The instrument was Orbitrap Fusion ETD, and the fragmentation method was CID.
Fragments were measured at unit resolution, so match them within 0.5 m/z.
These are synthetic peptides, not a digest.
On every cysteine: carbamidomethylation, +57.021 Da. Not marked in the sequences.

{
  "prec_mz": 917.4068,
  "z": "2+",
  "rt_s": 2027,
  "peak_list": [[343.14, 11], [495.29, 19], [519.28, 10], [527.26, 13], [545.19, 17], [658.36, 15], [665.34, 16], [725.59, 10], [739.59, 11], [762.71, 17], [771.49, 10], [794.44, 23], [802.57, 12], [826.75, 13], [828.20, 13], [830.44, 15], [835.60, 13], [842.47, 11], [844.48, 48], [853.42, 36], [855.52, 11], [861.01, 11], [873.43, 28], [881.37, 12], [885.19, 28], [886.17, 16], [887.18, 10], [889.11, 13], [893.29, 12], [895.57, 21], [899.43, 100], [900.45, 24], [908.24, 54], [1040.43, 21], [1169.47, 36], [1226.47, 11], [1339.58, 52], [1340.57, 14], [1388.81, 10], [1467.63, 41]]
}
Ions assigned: 908.24 is precursor-18^2+; 1339.58 is b11; 844.48 is b14^2+; 1467.63 is b12; 1169.47 is b9; 794.44 is y7; 1040.43 is b8; 495.29 is y4; 665.34 is y6; 1340.57 is b11 13C; 893.29 is b7; 1226.47 is b10
Peptide: NDSEYRQFEGLQGYQ 99%
Molecular formula: C79H112N22O29
Monoisotopic mass: 1832.7966 Da
Mass error: +1.4 ppm
Share of listed intensity explained: 41%
Bonds covered: 7 of 14
Observed mass: 1832.799 Da
Order not fixed by the main ion series: N1-Q7, G13-Y14